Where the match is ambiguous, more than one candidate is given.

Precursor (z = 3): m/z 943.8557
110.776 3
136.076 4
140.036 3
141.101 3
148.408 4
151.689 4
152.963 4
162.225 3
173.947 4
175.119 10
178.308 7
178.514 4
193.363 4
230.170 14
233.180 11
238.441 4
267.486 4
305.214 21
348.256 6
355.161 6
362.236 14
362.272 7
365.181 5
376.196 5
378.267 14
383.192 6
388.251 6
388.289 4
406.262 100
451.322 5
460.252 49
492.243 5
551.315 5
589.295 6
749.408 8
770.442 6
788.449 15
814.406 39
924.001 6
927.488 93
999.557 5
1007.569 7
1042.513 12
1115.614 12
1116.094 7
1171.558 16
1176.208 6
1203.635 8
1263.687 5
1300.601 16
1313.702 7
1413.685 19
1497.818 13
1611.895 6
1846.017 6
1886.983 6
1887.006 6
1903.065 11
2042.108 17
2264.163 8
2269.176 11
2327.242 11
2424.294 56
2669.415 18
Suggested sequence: [TMTpro]-TPPSTPVK[TMTpro]LEEDLPQEPTSR 0.99
Monoisotopic mass: 2828.5417 Da | Matched intensity: 66% | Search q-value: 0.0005 | Protein match: Alpha-adducin (Add1, Q9QYC0) | Location: 610-629 | Species: Mus musculus | Cleavage: one end was not made by the enzyme
Fragment assignments:
y1: 175.119
y4: 460.252
y5: 589.295
y7: 814.406
y8: 927.488
y9: 1042.513
y10: 1171.558
y11: 1300.601
y12: 1413.685
y15: 2042.108
y18: 2327.242
y19: 2424.294
b1: 406.262
b5: 788.449
b12: 1903.065
y19-H2O^2+: 1203.635
b5-H2O: 770.442
a1: 378.267
PQE internal: 355.161
PPST internal: 383.192
whole tag: 305.214

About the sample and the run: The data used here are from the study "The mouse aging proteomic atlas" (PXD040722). Source species: Mus musculus. Experimental condition: strain: C57BL/6J; genotype: wild type; mixed in run: ages 6, 15, 24 and 30 months. Protease used: trypsin. The measurements were made on Orbitrap Fusion Lumos.